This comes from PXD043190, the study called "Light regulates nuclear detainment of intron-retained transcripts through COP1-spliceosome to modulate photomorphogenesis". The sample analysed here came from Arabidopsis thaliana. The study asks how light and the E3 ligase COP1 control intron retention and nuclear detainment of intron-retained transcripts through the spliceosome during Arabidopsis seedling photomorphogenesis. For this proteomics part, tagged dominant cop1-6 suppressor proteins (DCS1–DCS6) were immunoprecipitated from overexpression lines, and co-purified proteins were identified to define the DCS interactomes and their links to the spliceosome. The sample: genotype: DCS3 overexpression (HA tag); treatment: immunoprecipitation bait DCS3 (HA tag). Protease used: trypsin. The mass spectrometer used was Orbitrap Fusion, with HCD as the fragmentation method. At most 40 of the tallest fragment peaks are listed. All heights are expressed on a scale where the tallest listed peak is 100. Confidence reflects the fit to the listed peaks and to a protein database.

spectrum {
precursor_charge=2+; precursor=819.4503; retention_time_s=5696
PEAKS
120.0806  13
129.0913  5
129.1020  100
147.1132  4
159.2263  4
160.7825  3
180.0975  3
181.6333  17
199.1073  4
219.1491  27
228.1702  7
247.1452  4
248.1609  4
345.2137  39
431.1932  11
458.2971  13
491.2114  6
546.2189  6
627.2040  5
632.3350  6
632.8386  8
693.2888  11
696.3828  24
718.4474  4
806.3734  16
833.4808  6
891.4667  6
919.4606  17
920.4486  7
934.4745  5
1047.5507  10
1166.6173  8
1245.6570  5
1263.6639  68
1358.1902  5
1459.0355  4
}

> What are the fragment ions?
imm F = 120.0806, y1-H2O = 129.1020, y1 = 147.1132, int. PT = 199.1073, a2 = 219.1491, int. VK = 228.1702, b2 = 247.1452, y2 = 248.1609, y3 = 345.2137, int. PAFD = 431.1932, y4 = 458.2971, int. DDFI = 491.2114, int. PAFDD = 546.2189, y11^2 = 632.3350, y11^2 13C = 632.8386, int. PAFDDF = 693.2888, y12^2 = 696.3828, y6 = 718.4474, y7 = 833.4808, b8 = 920.4486, y10 = 1166.6173, y11-H2O = 1245.6570, y11 = 1263.6639

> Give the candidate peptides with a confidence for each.
FVKPAFDDFILPTK
Confidence: 99%
Competing matches: none close

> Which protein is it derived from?
Uridine kinase-like protein 4 (UKL4, O65583), residues 207 to 220.